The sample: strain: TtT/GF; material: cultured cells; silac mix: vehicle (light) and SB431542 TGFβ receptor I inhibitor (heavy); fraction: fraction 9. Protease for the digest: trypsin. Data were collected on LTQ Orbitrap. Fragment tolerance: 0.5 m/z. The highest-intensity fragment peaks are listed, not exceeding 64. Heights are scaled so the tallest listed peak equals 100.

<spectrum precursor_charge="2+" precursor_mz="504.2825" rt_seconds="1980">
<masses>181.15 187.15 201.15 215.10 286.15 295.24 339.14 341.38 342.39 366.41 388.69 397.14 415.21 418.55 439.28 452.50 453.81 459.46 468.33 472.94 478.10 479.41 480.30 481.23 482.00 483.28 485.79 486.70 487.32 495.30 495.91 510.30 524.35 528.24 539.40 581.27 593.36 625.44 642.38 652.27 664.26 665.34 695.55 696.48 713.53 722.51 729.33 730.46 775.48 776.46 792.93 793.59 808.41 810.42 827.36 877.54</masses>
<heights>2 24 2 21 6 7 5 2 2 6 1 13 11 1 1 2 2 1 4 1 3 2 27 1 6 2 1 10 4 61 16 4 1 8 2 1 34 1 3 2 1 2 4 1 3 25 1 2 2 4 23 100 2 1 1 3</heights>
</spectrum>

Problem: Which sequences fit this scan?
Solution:
#1 TLAEINANR(+6.02) | 99%

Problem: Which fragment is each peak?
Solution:
187.15 → a2+
215.10 → b2+
286.15 → b3+
295.24 → y2+
366.41 → y3+
397.14 → b4-H2O+ or y7++
415.21 → b4+
480.30 → y4+
481.23 → y4+ 13C
495.30 → precursor-H2O++
510.30 → b5-H2O+
528.24 → b5+
593.36 → y5+
642.38 → b6+
695.55 → b7-H2O+
713.53 → b7+
722.51 → y6+
776.46 → y7-NH3+
793.59 → y7+

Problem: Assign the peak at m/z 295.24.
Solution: Ion y2+ is the peak at m/z 295.24: the last 2 residues (NR), charge 1+.